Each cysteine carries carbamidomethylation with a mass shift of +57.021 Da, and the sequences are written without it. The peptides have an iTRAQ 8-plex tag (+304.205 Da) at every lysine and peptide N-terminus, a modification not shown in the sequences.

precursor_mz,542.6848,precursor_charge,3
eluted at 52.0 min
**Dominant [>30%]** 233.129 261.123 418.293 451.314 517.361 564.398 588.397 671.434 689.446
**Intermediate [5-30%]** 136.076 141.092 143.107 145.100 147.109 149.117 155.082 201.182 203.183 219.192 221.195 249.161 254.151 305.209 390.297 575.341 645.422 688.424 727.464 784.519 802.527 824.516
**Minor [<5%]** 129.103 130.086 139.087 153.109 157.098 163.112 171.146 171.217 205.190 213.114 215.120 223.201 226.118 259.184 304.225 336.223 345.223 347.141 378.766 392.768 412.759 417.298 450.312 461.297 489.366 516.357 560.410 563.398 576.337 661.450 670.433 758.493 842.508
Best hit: IVATLPYIK
Confidence in the match: 0.99
Precursor error: -3.2 ppm
Backbone bonds with an ion: 8 of 8
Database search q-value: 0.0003
Protein match: DNA-directed RNA polymerase subunit beta (POLR2B, A0A8C2P896)
Residues: 305-313
Organism: Capra hircus
Measured neutral mass: 1625.033 Da
Order not fixed by the main ion series: none
Interpreted peaks: 136.076 = immonium Y; 233.129 = int(PY-CO); 261.123 = int(PY); 305.209 = tag ion; 390.297 = a1; 412.759 = y4++; 418.293 = b1; 451.314 = y1; 489.366 = a2; 517.361 = b2; 564.398 = y2; 588.397 = b3; 661.450 = a4; 671.434 = b4-H2O; 689.446 = b4; 727.464 = y3; 784.519 = b5-H2O; 802.527 = b5; 824.516 = y4

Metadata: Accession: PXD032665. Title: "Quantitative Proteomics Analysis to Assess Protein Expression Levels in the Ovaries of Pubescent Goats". The analysed material came from Capra hircus. Sample details: strain: Anhui white goat; material: ovary; itraq mix: prepubertal and pubertal ovaries. Digestion was done with trypsin. MS/MS acquired on Q Exactive HF.